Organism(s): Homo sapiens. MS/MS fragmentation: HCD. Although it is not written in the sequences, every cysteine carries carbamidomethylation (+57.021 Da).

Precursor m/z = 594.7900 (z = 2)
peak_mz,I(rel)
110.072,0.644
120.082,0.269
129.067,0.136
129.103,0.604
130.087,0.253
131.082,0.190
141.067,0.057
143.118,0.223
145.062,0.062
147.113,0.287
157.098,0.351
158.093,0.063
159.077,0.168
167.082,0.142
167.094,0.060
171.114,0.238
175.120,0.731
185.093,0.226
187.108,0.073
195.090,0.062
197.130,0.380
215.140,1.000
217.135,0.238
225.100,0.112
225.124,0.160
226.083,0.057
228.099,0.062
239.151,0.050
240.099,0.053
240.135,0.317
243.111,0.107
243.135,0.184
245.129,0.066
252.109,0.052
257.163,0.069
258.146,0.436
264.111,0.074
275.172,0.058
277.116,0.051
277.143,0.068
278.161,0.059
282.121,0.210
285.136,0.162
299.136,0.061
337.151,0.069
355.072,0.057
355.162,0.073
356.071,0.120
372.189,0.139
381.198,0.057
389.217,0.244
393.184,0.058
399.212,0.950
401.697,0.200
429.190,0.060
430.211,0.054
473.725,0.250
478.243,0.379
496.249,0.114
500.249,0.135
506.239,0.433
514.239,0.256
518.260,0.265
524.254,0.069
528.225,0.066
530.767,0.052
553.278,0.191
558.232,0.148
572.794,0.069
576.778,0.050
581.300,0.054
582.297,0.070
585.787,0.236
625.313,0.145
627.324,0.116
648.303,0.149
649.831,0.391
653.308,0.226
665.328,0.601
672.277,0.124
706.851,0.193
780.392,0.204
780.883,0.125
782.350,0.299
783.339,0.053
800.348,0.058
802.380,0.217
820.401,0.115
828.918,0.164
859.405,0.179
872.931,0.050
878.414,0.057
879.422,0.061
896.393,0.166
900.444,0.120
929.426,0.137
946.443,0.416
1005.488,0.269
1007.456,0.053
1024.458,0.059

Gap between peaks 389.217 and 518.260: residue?
Difference 129.043, in line with glutamate (E) (residue mass 129.043).

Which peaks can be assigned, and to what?
147.113: y1, 275.172: y2, 389.217: y3, 518.260: y4, 665.328: y5, 802.380: y6, 401.697: y6^2, 859.405: y7, 430.211: y7^2, 946.443: y8, 473.725: y8^2, 243.135: b2, 524.254: b5, 129.103: y1-H2O, 130.087: y1-NH3, 257.163: y2-H2O, 258.146: y2-NH3, 372.189: y3-NH3, 500.249: y4-H2O, 648.303: y5-NH3, 393.184: y6-NH3^2, 225.124: b2-H2O, 506.239: b5-H2O, 653.308: b6-H2O, 782.350: b7-H2O, 896.393: b8-H2O, 1024.458: b9-H2O, 215.140: a2, 585.787: prec-H2O^2, 145.062: internal SG, 167.094: internal GH-CO, 195.090: internal GH, 243.111: internal NQ, 264.111: internal SGH-H2O, 282.121: internal SGH, 285.136: internal HF, 429.190: internal SGHF, 528.225: internal HFEN, 110.072: Imm-H, 120.082: Imm-F

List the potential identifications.
ELSGHFENQK, 99%